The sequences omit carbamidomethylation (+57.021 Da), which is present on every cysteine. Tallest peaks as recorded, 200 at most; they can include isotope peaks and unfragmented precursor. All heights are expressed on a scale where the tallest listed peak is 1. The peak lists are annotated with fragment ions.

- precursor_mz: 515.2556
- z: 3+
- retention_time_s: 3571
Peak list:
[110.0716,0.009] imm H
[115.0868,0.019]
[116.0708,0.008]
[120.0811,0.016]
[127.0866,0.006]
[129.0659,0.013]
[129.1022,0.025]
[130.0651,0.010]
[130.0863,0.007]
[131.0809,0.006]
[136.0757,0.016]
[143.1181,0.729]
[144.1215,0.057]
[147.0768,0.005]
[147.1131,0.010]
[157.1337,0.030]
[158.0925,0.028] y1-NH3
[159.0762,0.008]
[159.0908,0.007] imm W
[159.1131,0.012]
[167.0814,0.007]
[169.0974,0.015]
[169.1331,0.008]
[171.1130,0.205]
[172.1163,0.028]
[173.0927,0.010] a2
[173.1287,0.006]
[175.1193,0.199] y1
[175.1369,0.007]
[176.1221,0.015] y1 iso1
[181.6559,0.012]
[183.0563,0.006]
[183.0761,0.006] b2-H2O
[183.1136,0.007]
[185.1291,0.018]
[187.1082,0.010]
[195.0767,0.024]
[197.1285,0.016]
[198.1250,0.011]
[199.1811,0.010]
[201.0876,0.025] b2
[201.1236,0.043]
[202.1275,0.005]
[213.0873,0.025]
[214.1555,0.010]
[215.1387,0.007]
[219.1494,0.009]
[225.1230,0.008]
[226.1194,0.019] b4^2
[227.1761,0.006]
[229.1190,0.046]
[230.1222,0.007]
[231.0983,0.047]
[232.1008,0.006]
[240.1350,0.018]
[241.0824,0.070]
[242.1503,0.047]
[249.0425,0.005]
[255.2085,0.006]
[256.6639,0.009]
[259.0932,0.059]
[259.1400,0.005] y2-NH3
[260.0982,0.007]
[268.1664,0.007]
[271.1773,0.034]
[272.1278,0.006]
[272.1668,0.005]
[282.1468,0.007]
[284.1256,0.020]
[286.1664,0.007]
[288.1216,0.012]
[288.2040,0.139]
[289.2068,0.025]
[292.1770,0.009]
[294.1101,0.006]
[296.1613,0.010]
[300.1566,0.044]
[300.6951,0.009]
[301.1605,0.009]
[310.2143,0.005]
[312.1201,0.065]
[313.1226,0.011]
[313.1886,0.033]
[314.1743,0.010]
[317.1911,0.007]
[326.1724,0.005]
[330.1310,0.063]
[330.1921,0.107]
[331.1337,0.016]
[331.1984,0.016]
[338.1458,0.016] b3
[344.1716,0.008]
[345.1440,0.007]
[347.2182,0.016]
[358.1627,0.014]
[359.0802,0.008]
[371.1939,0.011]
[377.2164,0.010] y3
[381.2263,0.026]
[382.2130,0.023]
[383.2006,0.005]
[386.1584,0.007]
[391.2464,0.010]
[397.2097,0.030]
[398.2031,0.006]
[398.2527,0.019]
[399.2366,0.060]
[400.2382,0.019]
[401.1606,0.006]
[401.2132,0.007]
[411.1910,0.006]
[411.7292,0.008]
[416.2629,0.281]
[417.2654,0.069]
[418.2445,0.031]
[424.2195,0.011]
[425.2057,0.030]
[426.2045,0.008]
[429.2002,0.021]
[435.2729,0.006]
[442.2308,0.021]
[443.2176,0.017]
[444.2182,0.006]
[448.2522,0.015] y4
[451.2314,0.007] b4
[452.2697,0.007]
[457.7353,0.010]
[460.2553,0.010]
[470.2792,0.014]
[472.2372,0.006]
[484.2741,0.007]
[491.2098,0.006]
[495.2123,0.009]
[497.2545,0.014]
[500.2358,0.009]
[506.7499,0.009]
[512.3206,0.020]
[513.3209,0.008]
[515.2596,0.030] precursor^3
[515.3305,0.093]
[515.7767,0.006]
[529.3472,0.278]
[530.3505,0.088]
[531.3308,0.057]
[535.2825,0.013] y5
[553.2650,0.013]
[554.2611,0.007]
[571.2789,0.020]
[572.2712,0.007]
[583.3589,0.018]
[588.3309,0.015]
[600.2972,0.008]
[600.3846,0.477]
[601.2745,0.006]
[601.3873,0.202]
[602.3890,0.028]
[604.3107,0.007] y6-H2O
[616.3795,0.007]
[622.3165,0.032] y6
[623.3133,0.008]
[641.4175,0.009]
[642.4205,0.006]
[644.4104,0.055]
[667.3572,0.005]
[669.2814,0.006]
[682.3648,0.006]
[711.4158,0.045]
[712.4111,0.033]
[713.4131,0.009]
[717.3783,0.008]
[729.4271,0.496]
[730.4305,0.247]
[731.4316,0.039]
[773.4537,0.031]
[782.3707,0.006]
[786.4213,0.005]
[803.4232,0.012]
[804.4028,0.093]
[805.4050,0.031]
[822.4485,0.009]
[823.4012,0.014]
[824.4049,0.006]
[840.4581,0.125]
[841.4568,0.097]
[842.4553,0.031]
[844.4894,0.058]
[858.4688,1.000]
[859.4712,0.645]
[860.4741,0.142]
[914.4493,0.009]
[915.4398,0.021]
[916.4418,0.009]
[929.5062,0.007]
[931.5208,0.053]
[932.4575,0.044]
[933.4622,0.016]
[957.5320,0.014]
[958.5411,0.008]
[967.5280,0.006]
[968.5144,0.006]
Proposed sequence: AEHIWEGVSSATTR
Certainty: good, 90%
PTMs: none
Calculated mass: 1542.7427 Da
Precursor mass error: +1.5 ppm
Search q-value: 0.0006
Protein match: Pup--protein ligase (pafA, P9WNU7)
Taxon: Mycobacterium tuberculosis
Measured neutral mass: 1542.745 Da
Probably co-isolated: VSAELITAAR (2+, m/z 515.80): b2 187.1082, y3 317.1911, y4 418.2445, y6 644.4104, y7 773.4537, y8 844.4894, y9 931.5208

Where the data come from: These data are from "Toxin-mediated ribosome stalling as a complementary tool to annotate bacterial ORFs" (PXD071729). Biological source: Mycobacterium tuberculosis H37Rv. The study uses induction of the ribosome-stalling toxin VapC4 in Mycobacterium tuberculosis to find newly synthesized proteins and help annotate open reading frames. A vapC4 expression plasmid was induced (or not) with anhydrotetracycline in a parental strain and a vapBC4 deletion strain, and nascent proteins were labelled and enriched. Proteins were digested with trypsin. MS/MS acquired on Orbitrap Eclipse.